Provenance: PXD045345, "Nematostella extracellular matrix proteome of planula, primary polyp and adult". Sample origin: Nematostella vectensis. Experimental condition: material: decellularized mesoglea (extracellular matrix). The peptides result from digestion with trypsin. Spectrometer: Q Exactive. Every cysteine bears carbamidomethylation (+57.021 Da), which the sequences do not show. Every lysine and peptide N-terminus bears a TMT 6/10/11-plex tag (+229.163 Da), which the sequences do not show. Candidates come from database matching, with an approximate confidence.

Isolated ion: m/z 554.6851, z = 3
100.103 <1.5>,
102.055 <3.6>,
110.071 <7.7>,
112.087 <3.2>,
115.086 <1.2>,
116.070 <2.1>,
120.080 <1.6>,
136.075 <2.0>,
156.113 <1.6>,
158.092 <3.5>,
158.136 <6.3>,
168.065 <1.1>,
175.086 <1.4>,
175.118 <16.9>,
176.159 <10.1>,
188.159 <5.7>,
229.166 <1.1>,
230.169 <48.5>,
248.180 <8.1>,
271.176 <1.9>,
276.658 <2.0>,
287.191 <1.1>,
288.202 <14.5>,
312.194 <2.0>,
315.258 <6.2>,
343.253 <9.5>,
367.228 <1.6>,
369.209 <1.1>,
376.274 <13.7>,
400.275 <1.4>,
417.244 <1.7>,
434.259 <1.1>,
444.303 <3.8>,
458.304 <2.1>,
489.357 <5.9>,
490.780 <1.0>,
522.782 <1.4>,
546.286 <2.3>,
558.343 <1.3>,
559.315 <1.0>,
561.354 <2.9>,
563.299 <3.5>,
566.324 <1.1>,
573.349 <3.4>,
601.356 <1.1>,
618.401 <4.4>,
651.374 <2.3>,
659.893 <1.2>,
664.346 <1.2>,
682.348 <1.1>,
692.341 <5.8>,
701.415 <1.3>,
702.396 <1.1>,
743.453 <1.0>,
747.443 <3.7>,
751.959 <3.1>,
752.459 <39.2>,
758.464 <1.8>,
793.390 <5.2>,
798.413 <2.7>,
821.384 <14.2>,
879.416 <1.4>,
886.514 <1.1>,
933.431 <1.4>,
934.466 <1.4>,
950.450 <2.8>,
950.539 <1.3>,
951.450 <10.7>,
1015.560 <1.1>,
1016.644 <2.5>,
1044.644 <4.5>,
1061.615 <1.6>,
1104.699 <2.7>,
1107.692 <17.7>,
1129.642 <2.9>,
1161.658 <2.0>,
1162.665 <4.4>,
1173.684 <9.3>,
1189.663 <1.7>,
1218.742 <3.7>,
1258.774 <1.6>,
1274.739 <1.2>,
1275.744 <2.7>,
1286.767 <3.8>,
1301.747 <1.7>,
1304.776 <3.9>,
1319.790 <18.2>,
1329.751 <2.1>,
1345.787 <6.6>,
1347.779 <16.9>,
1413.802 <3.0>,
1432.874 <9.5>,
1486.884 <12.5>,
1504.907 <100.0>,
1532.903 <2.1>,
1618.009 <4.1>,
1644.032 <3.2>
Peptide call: ITNKEEIK - 99%
Mods: only the fixed ones
Mass error: +0.2 ppm
Backbone bonds with an ion: 7 of 7
Protein match: Echinoderm microtubule-associated protein-like 6 (NEMVEDRAFT_v1g83511, A7RIZ6)
Species: Nematostella vectensis
Observed mass: 1661.033 Da
Peaks accounted for: 102.055 is imm(E), 230.169 is intact tag, 315.258 is a1, 343.253 is b1, 376.274 is y1, 444.303 is b2, 458.304 is b4++, 489.357 is y2, 558.343 is b3, 601.356 is y6-NH3++, 618.401 is y3, 747.443 is y4, 1016.644 is a5, 1044.644 is b5, 1104.699 is y5, 1173.684 is b6, 1218.742 is y6, 1258.774 is a7, 1286.767 is b7, 1319.790 is y7